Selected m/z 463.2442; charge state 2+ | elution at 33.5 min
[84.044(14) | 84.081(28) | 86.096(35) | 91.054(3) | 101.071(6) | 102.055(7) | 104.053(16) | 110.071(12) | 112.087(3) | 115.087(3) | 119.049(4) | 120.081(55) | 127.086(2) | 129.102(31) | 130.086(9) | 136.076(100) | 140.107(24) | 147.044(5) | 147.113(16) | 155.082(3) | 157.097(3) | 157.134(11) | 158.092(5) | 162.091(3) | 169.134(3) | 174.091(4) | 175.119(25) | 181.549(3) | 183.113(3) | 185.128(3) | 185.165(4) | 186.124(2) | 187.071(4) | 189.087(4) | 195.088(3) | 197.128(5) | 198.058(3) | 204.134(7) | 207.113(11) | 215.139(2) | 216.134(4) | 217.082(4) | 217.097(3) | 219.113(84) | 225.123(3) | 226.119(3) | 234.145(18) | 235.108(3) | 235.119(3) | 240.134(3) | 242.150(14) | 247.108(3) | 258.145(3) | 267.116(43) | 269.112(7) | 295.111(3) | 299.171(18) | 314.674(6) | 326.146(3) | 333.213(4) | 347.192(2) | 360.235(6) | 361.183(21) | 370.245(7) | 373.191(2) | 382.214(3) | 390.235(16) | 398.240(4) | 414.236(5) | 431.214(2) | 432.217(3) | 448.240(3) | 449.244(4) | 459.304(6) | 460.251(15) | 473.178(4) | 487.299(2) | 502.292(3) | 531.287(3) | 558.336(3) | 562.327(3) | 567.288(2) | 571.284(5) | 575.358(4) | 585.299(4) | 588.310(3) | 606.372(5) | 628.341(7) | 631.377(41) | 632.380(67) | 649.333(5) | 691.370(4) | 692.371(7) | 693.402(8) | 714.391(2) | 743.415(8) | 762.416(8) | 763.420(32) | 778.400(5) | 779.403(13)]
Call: YMGK(prop)GVSK
Assignment confidence: 0.75
Peak annotations: 136.08: immonium Y | 267.12: a2 | 631.38: y6 | 129.10: y1-H2O | 84.08: immonium K-NH3 | 234.15: y2 | 299.17: int. GK(prop)G | 104.05: immonium M | 390.24: y4 | 147.11: y1 | 130.09: y1-NH3 | 762.42: y7 | 216.13: y2-H2O | 398.24: int. GK(prop)GV | 333.21: y3 | 295.11: b2 | 373.19: int. MGK(prop)

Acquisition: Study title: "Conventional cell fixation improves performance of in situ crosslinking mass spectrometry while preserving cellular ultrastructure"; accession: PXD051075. Organisms in this study: Escherichia coli and Homo sapiens. Protein cleavage by trypsin. Fragmentation: HCD; instrument: Orbitrap Eclipse.